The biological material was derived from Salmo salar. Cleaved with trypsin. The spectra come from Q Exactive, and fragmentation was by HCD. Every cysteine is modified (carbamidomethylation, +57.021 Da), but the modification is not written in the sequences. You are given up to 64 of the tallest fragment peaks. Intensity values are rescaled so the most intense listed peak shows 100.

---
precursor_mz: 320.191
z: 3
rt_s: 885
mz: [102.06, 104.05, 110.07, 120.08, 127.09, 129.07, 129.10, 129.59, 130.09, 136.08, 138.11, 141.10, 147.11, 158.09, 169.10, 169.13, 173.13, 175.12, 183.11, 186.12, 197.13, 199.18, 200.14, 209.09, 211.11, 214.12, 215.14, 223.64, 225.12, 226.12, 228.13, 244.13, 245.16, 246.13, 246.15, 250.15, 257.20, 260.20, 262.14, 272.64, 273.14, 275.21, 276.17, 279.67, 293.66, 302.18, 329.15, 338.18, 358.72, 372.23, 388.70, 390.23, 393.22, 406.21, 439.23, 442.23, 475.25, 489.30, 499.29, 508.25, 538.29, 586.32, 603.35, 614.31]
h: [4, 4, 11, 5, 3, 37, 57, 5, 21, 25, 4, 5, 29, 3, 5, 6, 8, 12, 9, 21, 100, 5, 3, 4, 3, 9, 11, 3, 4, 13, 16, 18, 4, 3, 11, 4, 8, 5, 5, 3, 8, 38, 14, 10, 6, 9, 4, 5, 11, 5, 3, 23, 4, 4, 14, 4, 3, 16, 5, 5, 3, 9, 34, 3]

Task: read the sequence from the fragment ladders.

The neutral mass of the precursor (m/z 320.191, 3+) is 957.551 Da.

y ions: C-terminus first, starting mass water plus a proton (19.018):
y1 147.11: +128.09 = K
y2 275.21: +128.10 = K
y3 390.23: +115.02 = D
y4 489.30: +99.07 = V
y5 603.35: +114.05 = N
Gap from the last y ion to MH+: 355.21 = a stretch that the mass alone does not identify

The steps fix <355.21>NVDKK, where a mass stands for residues that they leave open.

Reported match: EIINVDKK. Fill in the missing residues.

EII accounts for the 355.21 gap (calc. 355.211).
Its calculated mass is 957.549 Da, and the precursor gives 957.551.

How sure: 0.99
What each peak is:
a1+ 102.06
y1-H2O+ 129.10
y2-NH3++ 129.59
y1-NH3+ 130.09
y2++ 138.11
y1+ 147.11
a2+ 215.14
b2-H2O+ 225.12
y4++ 245.16
y2-H2O+ 257.20
y2+ 275.21
y5-NH3++ 293.66
y5++ 302.18
internal NVD 329.15
y6++ 358.72
y3-H2O+ 372.23
y3+ 390.23
internal INVD 442.23
y4+ 489.30
y5-NH3+ 586.32
y5+ 603.35